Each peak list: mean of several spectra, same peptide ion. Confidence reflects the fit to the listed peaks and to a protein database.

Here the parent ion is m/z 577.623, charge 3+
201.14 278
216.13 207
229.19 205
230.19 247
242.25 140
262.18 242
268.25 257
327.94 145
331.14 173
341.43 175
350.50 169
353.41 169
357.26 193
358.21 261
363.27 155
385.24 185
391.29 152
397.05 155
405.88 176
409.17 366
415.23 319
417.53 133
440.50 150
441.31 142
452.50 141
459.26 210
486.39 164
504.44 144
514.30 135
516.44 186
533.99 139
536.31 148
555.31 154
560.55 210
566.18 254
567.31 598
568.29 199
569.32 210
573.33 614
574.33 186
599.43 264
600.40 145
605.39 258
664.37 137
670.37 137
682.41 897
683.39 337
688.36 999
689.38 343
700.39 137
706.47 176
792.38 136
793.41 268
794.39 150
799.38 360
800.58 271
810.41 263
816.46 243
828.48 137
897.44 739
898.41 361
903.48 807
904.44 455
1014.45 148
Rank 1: L[Label:13C(6)]KDLETQSQDGTFDK [almost certain]
Explained intensity: 41%
Protein match: Small ribosomal subunit protein uS2 (rpsB, P0A7V0)
Order not shown by the fragments: L1-D3, L4-E5, G11-T12, D14-K15
Labelled peaks: {"y6+": 682.41, "b8-H2O+": 903.48, "y8+": 897.44, "y5+": 567.31, "b8-H2O+ isotope": 904.44, "y3+": 409.17, "y8+ isotope": 898.41, "y6+ isotope": 683.39, "y7+": 810.41, "b5+": 605.39, "b2-H2O+": 230.19, "b7-H2O+": 816.46, "y2+": 262.18, "y5+ isotope": 568.29, "b9-H2O++": 516.44, "y7++": 405.88, "b6+": 706.47, "b3+": 363.27, "y6-H2O+": 664.37}

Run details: Taxon: Escherichia coli. Dissociation method: HCD. Fragment tolerance: 0.5 m/z.